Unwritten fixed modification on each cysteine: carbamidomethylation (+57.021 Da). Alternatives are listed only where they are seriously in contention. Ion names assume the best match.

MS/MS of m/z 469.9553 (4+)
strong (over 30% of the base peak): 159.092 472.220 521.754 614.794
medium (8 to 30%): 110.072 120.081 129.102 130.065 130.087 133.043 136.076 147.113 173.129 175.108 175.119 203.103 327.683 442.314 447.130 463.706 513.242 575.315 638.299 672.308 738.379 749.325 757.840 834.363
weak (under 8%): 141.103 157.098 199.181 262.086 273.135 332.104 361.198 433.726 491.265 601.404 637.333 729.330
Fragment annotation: y1 at 175.119 | y2 at 361.198 | y4²⁺ at 327.683 | y6²⁺ at 472.220 | y7²⁺ at 521.754 | y8²⁺ at 614.794 | y9²⁺ at 672.308 | y10²⁺ at 729.330 | y11²⁺ at 757.840 | b2 at 203.103 | y4-NH3 at 637.333 | y6-NH3²⁺ at 463.706 | y7-NH3²⁺ at 513.242 | y11-NH3²⁺ at 749.325 | a2 at 175.108 | internal TC at 262.086 | internal CGN at 332.104 | internal CGND at 447.130 | Imm-H at 110.072 | Imm-C(cam) at 133.043 | Imm-W at 159.092
First choice: TTCGNDWVCEHRWR
Confidence in the match: confident
Close rivals: none
Mods: only the fixed ones; Mass error: +1.5 ppm; Bonds covered: 10 of 13; Measured neutral mass: 1875.792 Da; Stretches of unproven order: C9-E10, H11-R12

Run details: The sample comes from Homo sapiens. The sample: material: stimulated saliva; extract: LysC and trypsin digest; method: nano-LC C18 reversed phase, Q Exactive HF, top12 DDA HCD. Fragmentation used: HCD.